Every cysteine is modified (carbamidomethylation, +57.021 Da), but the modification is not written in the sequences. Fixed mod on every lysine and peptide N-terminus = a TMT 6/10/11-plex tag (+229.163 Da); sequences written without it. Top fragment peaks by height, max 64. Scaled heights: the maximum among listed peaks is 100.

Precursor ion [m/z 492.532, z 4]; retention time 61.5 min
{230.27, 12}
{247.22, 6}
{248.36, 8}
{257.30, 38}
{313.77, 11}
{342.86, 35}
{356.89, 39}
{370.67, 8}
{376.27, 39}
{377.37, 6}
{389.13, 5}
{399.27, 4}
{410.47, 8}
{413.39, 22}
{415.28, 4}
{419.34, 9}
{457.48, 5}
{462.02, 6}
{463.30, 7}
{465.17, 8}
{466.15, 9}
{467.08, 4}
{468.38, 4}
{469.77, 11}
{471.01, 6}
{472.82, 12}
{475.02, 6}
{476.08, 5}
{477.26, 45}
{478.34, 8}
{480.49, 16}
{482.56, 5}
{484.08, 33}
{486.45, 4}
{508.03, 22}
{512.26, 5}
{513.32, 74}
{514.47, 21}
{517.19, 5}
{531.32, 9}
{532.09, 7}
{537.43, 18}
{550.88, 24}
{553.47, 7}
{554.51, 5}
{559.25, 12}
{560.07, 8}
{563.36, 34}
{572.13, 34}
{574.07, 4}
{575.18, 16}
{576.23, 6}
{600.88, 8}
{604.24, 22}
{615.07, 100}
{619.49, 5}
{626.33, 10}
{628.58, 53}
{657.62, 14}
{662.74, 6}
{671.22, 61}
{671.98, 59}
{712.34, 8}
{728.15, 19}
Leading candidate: GQCHLQFQLIHK
Estimated probability: 0.99
Modifications: only the fixed ones | Chemical formula: C83[13C]8H145N23[15N]2O21S | Bond coverage: 10 of 11 | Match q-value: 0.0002 | Source protein: Protein unc-13 homolog D (UNC13D, Q70J99) | Protein positions: 274-285 | Measured neutral mass: 1966.099 Da | Residues whose order the peaks leave open: G1-Q2
Fragment ions: 257.30: y2++ | 313.77: y3++ | 356.89: b4++ | 376.27: y1+ | 377.37: y1+ M+1 | 413.39: b5++ | 415.28: b2+ | 477.26: b6++ | 508.03: y6++ | 513.32: y2+ | 514.47: y2+ M+1 | 550.88: b7++ | 572.13: y7++ | 575.18: b3+ | 576.23: b3+ M+1 | 615.07: b8++ | 626.33: y3+ | 628.58: y8++ | 671.22: b9++ | 712.34: b4+ | 728.15: b10++

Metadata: The sample was sourced from Homo sapiens. The sample: material: cells; health: high grade serous ovarian cancer; extract: acetyl-lysine peptide enrichment (acetylome); multiplexed conditions: cell line pairs (platinum-sensitive and resistant), carboplatin 8 h, 24 h or vehicle, plus bridge channel. Digestion protease: trypsin. Recorded with CID fragmentation (instrument: Orbitrap Fusion). The fragment scans are low resolution (about ±0.5 m/z).